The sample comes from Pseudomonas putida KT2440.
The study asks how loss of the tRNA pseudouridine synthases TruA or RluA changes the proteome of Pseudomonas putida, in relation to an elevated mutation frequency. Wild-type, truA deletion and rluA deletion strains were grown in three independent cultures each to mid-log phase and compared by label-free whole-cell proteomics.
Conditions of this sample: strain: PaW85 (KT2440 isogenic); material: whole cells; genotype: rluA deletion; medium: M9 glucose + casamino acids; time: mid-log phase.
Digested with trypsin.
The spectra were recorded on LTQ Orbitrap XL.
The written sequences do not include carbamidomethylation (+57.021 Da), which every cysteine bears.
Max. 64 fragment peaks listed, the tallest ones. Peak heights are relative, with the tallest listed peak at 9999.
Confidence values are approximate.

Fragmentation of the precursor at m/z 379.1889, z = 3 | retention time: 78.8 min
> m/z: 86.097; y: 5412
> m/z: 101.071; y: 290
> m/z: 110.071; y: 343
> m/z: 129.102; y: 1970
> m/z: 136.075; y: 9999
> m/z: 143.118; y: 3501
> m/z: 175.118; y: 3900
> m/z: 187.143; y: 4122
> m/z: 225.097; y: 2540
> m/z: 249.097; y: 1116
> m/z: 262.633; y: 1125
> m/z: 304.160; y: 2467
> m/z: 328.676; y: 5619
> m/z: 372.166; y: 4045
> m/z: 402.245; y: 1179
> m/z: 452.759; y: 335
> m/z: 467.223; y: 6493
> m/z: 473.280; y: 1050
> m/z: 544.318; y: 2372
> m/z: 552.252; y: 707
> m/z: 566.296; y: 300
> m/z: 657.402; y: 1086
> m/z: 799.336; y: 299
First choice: SHFPTVYER
Probability correct: 99%
PTMs: none; Molecular formula: C52H74N14O15; Calculated monoisotopic mass: 1134.5458 Da; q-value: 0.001; Taxon: Pseudomonas putida; Residues the ladder does not order: S1-H2, P4-T5
Ions assigned:
- 136.075: imm. Y
- 467.223: y(3)
- 372.166: b(3)
- 175.118: y(1)
- 225.097: b(2)
- 304.160: y(2)
- 552.252: b(5)-H2O
- 110.071: imm. H
- 566.296: y(4)
Likely interfering peptide: TLQHIAAGIGR, charge 3, m/z 379.56; its peaks: y(4) 402.245, y(5) 473.280, y(6) 544.318, y(7) 657.402